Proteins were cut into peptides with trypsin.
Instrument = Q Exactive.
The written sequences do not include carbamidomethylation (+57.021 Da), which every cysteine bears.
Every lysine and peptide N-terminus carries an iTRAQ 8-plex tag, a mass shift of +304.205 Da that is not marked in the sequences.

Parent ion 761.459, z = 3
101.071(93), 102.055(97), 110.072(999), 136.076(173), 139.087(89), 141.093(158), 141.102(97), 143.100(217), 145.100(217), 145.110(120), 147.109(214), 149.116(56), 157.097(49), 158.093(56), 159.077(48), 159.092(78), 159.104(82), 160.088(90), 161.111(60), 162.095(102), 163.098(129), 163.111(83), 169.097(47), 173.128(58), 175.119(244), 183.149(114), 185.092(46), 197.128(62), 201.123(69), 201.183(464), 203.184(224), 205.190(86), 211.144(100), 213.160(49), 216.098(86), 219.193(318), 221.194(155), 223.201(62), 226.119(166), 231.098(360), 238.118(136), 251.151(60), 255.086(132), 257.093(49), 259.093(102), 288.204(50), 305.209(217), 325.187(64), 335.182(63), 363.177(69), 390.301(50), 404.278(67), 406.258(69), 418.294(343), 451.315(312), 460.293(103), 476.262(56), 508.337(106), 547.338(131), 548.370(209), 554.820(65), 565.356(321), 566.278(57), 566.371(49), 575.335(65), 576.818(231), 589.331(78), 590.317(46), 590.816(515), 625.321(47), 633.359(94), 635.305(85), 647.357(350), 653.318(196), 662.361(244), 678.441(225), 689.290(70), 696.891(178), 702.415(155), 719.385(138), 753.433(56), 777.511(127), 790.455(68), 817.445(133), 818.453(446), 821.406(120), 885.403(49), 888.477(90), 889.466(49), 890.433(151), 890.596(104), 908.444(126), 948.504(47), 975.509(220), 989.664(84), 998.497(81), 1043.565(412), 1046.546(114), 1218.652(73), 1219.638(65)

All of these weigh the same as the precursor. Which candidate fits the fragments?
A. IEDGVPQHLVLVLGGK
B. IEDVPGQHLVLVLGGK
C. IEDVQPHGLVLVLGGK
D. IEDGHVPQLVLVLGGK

A, i.e. IEDGVPQHLVLVLGGK. The b and y ions that match come to 17 for A, 15 for B, 14 for C and 15 for D.

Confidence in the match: near certain
Identified fragments: imm(Q) 101.071; imm(E) 102.055; imm(H) 110.072; whole tag 305.209; int. VPQ 325.187; int. PQH 363.177; a1 390.301; b1 418.294; y1 451.315; int. PQHL 476.262; y2 508.337; b2 547.338; y3 565.356; b8++ 590.816; b9++ 647.357; b3 662.361; y4 678.441; b10++ 696.891; b4 719.385; b11++ 753.433; y5 777.511; a5 790.455; b5 818.453; y6 890.596; y7 989.664; b7 1043.565
Probable second peptide in the scan: TCSPASLSQASADLEATLR, charge 3, m/z 761.39; its peaks: y1 175.119; y2 288.204; y5 589.331; b3 653.318; y6 702.415; y7 817.445; b5 821.406; y8 888.477; b6 908.444; y9 975.509; y10 1046.546